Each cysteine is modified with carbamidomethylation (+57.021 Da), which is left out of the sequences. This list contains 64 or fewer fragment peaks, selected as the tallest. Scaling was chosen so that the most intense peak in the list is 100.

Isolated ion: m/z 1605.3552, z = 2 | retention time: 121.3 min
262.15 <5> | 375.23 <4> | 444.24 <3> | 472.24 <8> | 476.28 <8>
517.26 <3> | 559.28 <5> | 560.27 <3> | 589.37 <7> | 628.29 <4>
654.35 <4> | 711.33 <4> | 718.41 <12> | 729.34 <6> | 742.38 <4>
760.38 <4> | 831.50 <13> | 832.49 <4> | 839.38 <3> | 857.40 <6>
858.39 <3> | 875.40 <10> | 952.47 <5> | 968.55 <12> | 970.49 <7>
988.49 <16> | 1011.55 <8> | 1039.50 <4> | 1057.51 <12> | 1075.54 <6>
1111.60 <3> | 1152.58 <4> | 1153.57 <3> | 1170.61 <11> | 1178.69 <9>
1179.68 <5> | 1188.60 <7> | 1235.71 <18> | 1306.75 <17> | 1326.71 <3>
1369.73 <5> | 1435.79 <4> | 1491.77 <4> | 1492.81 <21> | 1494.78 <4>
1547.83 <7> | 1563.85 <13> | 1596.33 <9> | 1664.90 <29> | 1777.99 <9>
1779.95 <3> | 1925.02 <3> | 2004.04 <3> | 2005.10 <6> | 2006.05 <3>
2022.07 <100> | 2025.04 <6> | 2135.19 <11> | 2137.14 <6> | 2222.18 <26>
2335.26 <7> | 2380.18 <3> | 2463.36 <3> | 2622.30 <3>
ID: DLSGVSSTQISLPFITAGEAGPLHLELTLSR (confidence 0.99)
Modified residues: none; Molecular formula: C142H233N37O47; Theoretical neutral mass: 3208.6980 Da; Mass error: -0.7 ppm; Matched intensity: 84%; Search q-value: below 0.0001; Protein: Chaperone protein DnaK (dnaK, A0ABN3ZBE7); Protein positions: 242-272; Taxon: Bacillus atrophaeus; Neutral mass: 3208.696 Da; Order not fixed by the main ion series: L2-V5, S7-T8, P22-L23, S30-R31
Fragment matches: 262.15 y2; 375.23 y3; 444.24 a5; 472.24 b5; 476.28 y4; 559.28 b6; 589.37 y5; 628.29 b7-H2O; 718.41 y6; 729.34 b8-H2O; 831.50 y7; 857.40 b9-H2O; 858.39 b9-NH3; 875.40 b9; 968.55 y8; 970.49 b10-H2O; 988.49 b10; 1011.55 y19 2+; 1057.51 b11-H2O; 1075.54 b11; 1111.60 y21 2+; 1170.61 b12-H2O; 1178.69 y10; 1188.60 b12; 1235.71 y11; 1306.75 y12; 1369.73 y26 2+; 1435.79 y13; 1492.81 y14; 1547.83 y30 2+; 1563.85 y15; 1596.33 precursor-H2O 2+; 1664.90 y16; 1777.99 y17; 1925.02 y18; 2005.10 y19-NH3; 2022.07 y19; 2135.19 y20; 2222.18 y21; 2335.26 y22; 2463.36 y23

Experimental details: organism=Bacillus atrophaeus ATCC 9372. Conditions of this sample: strain: ATCC 9372; material: spores; extract: SDS-PAGE single band, trypsin digest. Proteins were subjected to digestion with trypsin. MS/MS acquired on Q Exactive HF.